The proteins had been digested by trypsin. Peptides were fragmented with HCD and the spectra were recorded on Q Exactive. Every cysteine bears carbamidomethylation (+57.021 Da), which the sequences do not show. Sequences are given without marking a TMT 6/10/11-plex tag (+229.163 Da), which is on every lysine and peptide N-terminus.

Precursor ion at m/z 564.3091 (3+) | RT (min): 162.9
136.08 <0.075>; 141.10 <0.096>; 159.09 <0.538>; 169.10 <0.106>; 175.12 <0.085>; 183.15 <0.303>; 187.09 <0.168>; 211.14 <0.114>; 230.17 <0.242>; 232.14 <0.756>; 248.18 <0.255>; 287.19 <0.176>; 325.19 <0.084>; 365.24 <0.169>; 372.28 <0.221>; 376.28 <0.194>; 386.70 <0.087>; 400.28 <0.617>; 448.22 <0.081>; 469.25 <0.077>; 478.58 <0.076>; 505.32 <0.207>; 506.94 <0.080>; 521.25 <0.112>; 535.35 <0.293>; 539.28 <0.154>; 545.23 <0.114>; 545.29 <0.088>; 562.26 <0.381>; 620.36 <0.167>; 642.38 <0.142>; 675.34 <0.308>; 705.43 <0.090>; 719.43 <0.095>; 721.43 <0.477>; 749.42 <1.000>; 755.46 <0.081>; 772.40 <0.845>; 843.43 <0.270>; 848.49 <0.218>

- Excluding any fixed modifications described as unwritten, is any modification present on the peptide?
  No, none.

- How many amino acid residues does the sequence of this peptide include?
  A total of 13 residues.

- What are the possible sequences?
  GLYWVAPLNTDGR 99%

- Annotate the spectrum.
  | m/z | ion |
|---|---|
| 136.08 | imm(Y) |
| 141.10 | int AP-CO |
| 159.09 | imm(W) |
| 169.10 | int AP |
| 175.12 | y1 |
| 183.15 | int PL-CO |
| 211.14 | int PL |
| 230.17 | intact tag |
| 232.14 | y2 |
| 287.19 | b1 |
| 325.19 | int PLN |
| 372.28 | a2 |
| 386.70 | y7++ |
| 400.28 | b2 |
| 448.22 | y4 |
| 535.35 | a3 |
| 545.23 | y5-NH3 |
| 562.26 | y5 |
| 675.34 | y6 |
| 721.43 | a4 |
| 749.42 | b4 |
| 772.40 | y7 |
| 843.43 | y8 |
| 848.49 | b5 |

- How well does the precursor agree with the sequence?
  By calculation the m/z is 564.3087, which means an error of +0.8 ppm.

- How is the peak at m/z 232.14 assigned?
  mz=232.14; ion=y2; description=the last 2 residues (GR), charge 1+

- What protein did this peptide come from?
  Olfactomedin-4 (OLFM4, Q6UX06), residues 286 to 298.

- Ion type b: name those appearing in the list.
  b1, b2, b4 and b5.